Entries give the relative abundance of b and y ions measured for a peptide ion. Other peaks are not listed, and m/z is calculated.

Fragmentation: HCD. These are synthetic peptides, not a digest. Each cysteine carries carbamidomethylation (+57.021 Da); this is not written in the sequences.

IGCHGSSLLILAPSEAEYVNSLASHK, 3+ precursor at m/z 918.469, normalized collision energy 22
147.113 3 (y1), 284.172 4 (y2), 331.143 2 (b3), 371.204 10 (y3), 442.241 7 (y4), 463.232 12 (b9^2+),
468.202 5 (b4), 509.769 3 (y9^2+), 519.774 42 (b10^2+), 525.224 2 (b5), 576.316 46 (b11^2+), 609.809 3 (y11^2+),
611.834 42 (b12^2+), 642.357 4 (y6), 660.361 3 (b13^2+), 674.331 3 (y12^2+), 717.847 1 (y13^2+), 756.400 16 (y7),
766.373 100 (y14^2+), 768.398 6 (b15^2+), 801.892 29 (y15^2+), 803.917 7 (b16^2+), 812.372 7 (b8), 855.468 13 (y8),
858.434 14 (y16^2+), 868.438 15 (b17^2+), 914.976 5 (y17^2+), 925.456 24 (b9), 949.969 7 (b18^2+), 971.518 5 (y18^2+),
999.504 6 (b19^2+), 1018.532 13 (y9), 1028.060 2 (y19^2+), 1038.540 24 (b10), 1056.525 3 (b20^2+), 1071.576 2 (y20^2+),
1100.041 3 (b21^2+), 1115.092 2 (y21^2+), 1143.602 6 (y22^2+), 1147.574 12 (y10), 1151.624 17 (b11), 1156.583 2 (b22^2+),
1192.102 6 (b23^2+), 1212.132 3 (y23^2+), 1218.611 11 (y11), 1222.661 43 (b12), 1304.147 4 (b25^2+), 1347.654 2 (y12),
1434.686 3 (y13), 1531.739 47 (y14), 1602.776 7 (y15), 1715.860 3 (y16)

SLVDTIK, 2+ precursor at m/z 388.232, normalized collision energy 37
147.113 100 (y1), 201.123 44 (b2), 260.197 51 (y2), 361.245 50 (y3), 476.271 67 (y4), 575.340 87 (y5),
688.424 2 (y6)

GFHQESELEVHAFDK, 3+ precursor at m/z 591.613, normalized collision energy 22
147.113 40 (y1), 262.140 11 (y2), 309.156 34 (y5^2+), 342.156 51 (b3), 358.690 55 (y6^2+), 408.170 7 (b7^2+),
409.208 12 (y3), 423.211 16 (y7^2+), 464.712 29 (b8^2+), 470.215 22 (b4), 479.753 63 (y8^2+), 480.245 78 (y4),
529.233 36 (b9^2+), 544.275 8 (y9^2+), 578.767 12 (b10^2+), 587.791 31 (y10^2+), 599.257 17 (b5), 617.304 74 (y5),
647.297 41 (b11^2+), 652.312 30 (y11^2+), 682.815 28 (b12^2+), 716.341 100 (y12^2+), 756.349 22 (b13^2+), 784.871 50 (y13^2+),
813.863 87 (b14^2+), 815.332 49 (b7), 845.415 39 (y7), 928.416 17 (b8), 958.499 9 (y8), 1057.458 44 (b9),
1156.527 15 (b10)

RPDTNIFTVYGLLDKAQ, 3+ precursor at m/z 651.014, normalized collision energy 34
147.076 29 (y1), 218.114 13 (y2), 254.161 7 (b2), 292.643 4 (b5^2+), 344.205 5 (y6^2+), 346.208 39 (y3),
349.185 12 (b6^2+), 369.188 14 (b3), 422.719 9 (b7^2+), 454.248 4 (y8^2+), 461.235 64 (y4), 470.236 4 (b4),
473.243 39 (b8^2+), 522.777 4 (b9^2+), 574.320 57 (y5), 584.279 65 (b5), 604.309 3 (b10^2+), 632.820 3 (b11^2+),
687.404 19 (y6), 697.363 100 (b6), 744.425 71 (y7), 844.431 33 (b7), 902.983 6 (b16^2+), 907.488 44 (y8),
945.479 55 (b8), 1006.557 7 (y9), 1044.547 60 (b9), 1107.604 6 (y10), 1207.611 4 (b10), 1264.632 25 (b11),
1377.716 7 (b12)

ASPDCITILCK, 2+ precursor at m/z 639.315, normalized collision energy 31
147.113 5 (y1), 159.076 5 (b2), 307.143 15 (y2), 420.228 12 (y3), 454.241 1 (y7^2+), 531.187 1 (b5),
533.312 6 (y4), 560.280 100 (y9^2+), 603.797 6 (y10^2+), 634.359 19 (y5), 644.271 1 (b6), 745.319 1 (b7),
747.443 8 (y6), 907.474 14 (y7), 1022.501 15 (y8), 1119.554 10 (y9)

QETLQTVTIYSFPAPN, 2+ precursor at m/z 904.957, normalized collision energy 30
133.061 3 (y1), 230.114 100 (y2), 258.108 2 (b2), 301.151 4 (y3), 359.156 3 (b3), 398.203 36 (y4),
472.240 2 (b4), 545.272 7 (y5), 600.299 4 (b5), 632.304 2 (y6), 701.346 2 (b6), 795.367 3 (y7),
800.415 3 (b7), 1014.547 1 (b9)

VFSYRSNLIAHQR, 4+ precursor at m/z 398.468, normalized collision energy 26
175.119 6 (y1), 220.622 11 (y3^2+), 247.144 7 (b2), 256.140 11 (y4^2+), 303.178 9 (y2), 312.682 7 (y5^2+),
369.224 1 (y6^2+), 370.690 1 (b6^2+), 419.899 2 (y10^3+), 440.236 33 (y3), 448.909 45 (y11^3+), 469.762 1 (y8^2+),
497.932 39 (y12^3+), 511.274 100 (y4), 547.812 2 (y9^2+), 624.358 22 (y5), 629.344 15 (y10^2+), 672.860 28 (y11^2+),
737.442 1 (y6)

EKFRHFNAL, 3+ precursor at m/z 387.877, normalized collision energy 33
132.102 100 (y1), 203.139 21 (y2), 349.690 10 (b5^2+), 405.213 10 (b3), 423.224 22 (b6^2+), 480.246 30 (b7^2+),
515.765 9 (b8^2+), 561.314 11 (b4), 698.373 18 (b5)

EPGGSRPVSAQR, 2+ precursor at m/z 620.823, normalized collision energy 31
175.119 7 (y1), 227.103 1 (b2), 303.178 1 (y2), 329.188 1 (y6^2+), 374.215 1 (y3), 407.238 1 (y7^2+),
461.247 2 (y4), 479.265 1 (y9^2+), 507.776 2 (y10^2+), 556.302 100 (y11^2+), 560.315 1 (y5), 584.279 2 (b6),
657.368 11 (y6), 938.469 1 (b10), 1066.528 4 (b11)

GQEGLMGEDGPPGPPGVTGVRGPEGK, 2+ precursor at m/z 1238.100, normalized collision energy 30
186.087 6 (b2), 204.134 3 (y2), 315.130 3 (b3), 430.230 9 (y4), 485.235 21 (b5), 487.251 21 (y5),
616.276 20 (b6), 643.352 29 (y6), 742.421 5 (y7), 751.410 39 (y16^2+), 779.920 37 (y17^2+), 799.442 24 (y8),
802.340 13 (b8), 837.434 4 (y18^2+), 917.367 65 (b9), 930.466 28 (y20^2+), 974.388 11 (b10), 995.986 22 (y21^2+),
1052.528 4 (y22^2+), 1056.580 5 (y11), 1071.441 5 (b11), 1081.039 27 (y23^2+), 1153.632 16 (y12), 1225.515 12 (b13),
1250.685 43 (y13), 1307.707 14 (y14), 1404.759 28 (y15), 1501.812 37 (y16), 1558.834 100 (y17), 1673.861 12 (y18)

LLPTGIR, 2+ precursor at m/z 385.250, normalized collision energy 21
175.119 1 (y1), 227.175 17 (b2), 272.166 100 (y5^2+), 288.203 1 (y2), 324.228 1 (b3), 328.708 2 (y6^2+),
345.224 3 (y3), 446.272 4 (y4), 543.325 79 (y5), 656.409 1 (y6)

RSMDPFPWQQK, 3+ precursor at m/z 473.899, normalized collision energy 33
147.113 50 (y1), 244.140 4 (b2), 275.171 10 (y2), 343.685 15 (y5^2+), 375.181 7 (b3), 403.230 8 (y3),
490.208 100 (b4), 587.261 68 (b5), 589.309 19 (y4), 686.362 61 (y5), 734.329 7 (b6)